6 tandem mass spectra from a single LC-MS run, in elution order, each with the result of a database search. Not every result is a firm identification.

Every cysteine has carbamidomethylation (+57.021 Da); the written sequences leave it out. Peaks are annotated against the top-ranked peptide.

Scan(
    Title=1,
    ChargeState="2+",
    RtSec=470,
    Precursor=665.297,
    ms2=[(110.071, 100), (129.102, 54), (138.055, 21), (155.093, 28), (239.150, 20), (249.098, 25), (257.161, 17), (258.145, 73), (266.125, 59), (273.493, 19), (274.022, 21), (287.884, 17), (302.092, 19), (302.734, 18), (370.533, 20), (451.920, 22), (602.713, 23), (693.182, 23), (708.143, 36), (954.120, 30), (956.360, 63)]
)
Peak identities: no assignments
Candidate: no confident match
Observed mass: 1328.579 Da

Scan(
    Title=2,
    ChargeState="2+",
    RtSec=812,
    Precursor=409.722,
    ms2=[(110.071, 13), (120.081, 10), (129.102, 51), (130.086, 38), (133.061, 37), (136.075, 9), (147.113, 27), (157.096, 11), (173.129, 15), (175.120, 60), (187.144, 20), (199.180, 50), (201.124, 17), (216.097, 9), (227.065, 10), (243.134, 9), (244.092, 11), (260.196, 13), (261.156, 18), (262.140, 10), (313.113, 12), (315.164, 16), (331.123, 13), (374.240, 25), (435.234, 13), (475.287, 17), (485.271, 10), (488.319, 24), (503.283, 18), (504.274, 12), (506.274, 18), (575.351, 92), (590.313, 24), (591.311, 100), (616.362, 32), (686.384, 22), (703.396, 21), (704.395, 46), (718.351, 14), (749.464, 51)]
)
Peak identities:
y1 +R: 175.120
y4 +LSI: 488.319
y5 +S: 575.351
b2 +DQ: 244.092
b3 +S: 331.123
y6-NH3: 686.384
b2-NH3: 227.065
b3-H2O: 313.113
a2: 216.097
Candidate: DQSLSIR (prob. 60%)
Observed mass: 817.429 Da
Likely interfering peptide: TTLELGGK (2+, m/z 409.73): y1 147.113, y3 261.156, y4 374.240, y5 503.283, y6 616.362

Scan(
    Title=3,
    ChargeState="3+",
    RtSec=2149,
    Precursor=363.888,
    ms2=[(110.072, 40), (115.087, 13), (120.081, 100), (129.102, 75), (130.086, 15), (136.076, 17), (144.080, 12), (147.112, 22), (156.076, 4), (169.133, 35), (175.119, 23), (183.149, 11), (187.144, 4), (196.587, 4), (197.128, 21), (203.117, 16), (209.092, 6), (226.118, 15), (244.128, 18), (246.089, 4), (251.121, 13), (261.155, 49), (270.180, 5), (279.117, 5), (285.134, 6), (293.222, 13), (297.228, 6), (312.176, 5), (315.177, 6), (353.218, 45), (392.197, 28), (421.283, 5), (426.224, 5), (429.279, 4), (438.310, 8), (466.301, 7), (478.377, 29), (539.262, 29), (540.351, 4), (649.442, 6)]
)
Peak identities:
y1 +K: 147.112
y2 +N: 261.155
y3 +M: 392.197
y4 +F: 539.262
b4: 438.310
y1-H2O: 129.102
y1-NH3: 130.086
y2-NH3: 244.128
b4-NH3: 421.283
Imm-F: 120.081
Candidate: IKPVLFMNK (prob. 90%)
Modifications: none
Matched intensity: 47%
Protein match: Translation elongation factor 2 isoform X1 (409167, A0A7M7IFF9)
Protein positions: 155-163
Observed mass: 1088.642 Da

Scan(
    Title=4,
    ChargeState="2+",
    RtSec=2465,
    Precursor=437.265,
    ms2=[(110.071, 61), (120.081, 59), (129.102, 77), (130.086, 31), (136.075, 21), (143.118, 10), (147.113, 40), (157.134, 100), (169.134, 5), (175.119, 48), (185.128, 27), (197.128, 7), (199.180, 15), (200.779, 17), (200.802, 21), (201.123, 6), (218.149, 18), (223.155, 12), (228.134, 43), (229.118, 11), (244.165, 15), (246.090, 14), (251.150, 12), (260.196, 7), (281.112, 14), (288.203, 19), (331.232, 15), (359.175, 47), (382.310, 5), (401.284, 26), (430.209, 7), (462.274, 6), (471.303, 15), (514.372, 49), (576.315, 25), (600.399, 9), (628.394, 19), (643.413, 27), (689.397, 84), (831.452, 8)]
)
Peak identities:
y1 +K: 147.113
y2 +A: 218.149
y3 +L: 331.232
y4 +M: 462.274
y5 +N: 576.315
y6 +L: 689.397
b2 +AL: 185.128
y1-H2O: 129.102
y1-NH3: 130.086
y2-NH3: 201.123
a2: 157.134
int LNM: 359.175
int NMLA: 430.209
Candidate: ALLNMLAK (prob. 98%)
Modifications: none
Matched intensity: 46%
Protein match: dihydropyrimidinase (LOC102654653, A0A7M7GTS1)
Protein positions: 318-325
Observed mass: 872.515 Da

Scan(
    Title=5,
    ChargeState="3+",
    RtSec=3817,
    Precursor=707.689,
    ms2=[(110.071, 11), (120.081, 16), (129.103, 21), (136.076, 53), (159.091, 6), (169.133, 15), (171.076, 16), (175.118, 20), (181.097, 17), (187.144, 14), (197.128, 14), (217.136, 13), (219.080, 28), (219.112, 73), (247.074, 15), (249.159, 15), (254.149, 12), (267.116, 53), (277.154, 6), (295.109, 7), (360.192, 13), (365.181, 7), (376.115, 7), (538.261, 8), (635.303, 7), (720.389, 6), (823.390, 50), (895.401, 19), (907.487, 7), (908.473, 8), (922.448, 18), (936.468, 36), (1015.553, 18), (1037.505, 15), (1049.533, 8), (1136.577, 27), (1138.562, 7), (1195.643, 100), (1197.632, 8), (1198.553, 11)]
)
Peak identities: no assignments
Candidate: unassigned
Observed mass: 2120.045 Da

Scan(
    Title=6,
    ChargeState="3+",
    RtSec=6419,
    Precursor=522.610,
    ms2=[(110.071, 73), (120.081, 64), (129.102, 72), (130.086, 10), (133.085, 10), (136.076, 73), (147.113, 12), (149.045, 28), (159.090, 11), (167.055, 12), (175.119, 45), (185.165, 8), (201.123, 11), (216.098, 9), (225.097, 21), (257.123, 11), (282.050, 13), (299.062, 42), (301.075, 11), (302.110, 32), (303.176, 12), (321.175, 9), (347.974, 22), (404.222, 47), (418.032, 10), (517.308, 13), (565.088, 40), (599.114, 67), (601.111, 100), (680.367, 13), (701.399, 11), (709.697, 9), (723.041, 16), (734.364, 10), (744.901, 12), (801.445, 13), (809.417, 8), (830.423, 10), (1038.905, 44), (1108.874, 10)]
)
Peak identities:
y1 +R: 175.119
y3 +AG: 303.176
y4 +T: 404.222
y5 +I: 517.308
y6 +Y: 680.367
y7 +E: 809.417
Imm-Y: 136.076
Candidate: STLNELVEYITAGR (prob. 90%)
Modifications: none
Matched intensity: 20%
Protein match: Serine/threonine protein phosphatase 2A regulatory subunit (LOC551258, A0A7M7RBS9)
Protein positions: 137-150
Observed mass: 1564.808 Da

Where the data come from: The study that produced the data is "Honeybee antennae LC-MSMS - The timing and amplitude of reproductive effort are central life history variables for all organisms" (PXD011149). Sampled organism(s): Apis mellifera. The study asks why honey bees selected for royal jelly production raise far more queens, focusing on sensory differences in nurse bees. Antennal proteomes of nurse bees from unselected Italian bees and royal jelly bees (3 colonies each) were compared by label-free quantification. Protein digestion was performed with trypsin. MS instrument: Q Exactive.